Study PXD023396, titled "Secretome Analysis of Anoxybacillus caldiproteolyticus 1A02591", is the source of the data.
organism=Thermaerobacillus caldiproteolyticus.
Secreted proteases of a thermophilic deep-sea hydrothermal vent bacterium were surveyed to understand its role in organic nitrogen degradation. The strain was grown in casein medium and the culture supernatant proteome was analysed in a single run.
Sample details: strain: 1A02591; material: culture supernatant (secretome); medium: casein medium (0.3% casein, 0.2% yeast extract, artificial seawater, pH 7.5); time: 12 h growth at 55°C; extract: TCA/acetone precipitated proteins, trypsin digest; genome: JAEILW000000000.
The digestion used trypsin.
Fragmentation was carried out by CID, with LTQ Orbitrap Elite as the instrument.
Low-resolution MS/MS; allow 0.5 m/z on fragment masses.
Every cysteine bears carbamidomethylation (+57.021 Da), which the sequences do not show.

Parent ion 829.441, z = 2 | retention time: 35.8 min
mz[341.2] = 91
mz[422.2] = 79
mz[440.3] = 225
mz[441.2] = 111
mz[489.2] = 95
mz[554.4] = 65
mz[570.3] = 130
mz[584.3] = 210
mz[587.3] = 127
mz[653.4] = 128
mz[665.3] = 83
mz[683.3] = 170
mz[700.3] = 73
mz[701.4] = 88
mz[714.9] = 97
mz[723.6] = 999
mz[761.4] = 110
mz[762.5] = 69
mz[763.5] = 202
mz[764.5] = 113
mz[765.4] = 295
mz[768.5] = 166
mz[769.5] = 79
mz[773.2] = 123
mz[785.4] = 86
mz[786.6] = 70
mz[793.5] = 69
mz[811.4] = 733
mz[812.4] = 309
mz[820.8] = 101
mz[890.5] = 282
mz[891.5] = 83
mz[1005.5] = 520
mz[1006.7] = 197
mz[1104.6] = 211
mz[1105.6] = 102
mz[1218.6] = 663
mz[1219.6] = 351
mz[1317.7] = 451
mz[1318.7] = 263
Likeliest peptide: IVKVNVDENQETAAK (0.99)
Modifications: none; Calculated mass: 1656.8683 Da; Matched intensity: 64%; Source protein: Thioredoxin (HNR31_000484, A0A7V9Z462); Protein positions: 52-66; Organism: Thermaerobacillus caldiproteolyticus; Measured neutral mass: 1656.867 Da; Order not shown by the fragments: N9-K15
Fragment ions: 341.2 (b3), 422.2 (b4-H2O), 440.3 (b4), 554.4 (b5), 653.4 (b6), 723.6 (y13²⁺), 761.4 (y7), 762.5 (y7 M+1), 768.5 (b7), 769.5 (b7 M+1), 773.2 (y14²⁺), 820.8 (precursor-H2O²⁺), 890.5 (y8), 891.5 (y8 M+1), 1005.5 (y9), 1006.7 (y9 M+1), 1104.6 (y10), 1105.6 (y10 M+1), 1218.6 (y11), 1219.6 (y11 M+1), 1317.7 (y12), 1318.7 (y12 M+1)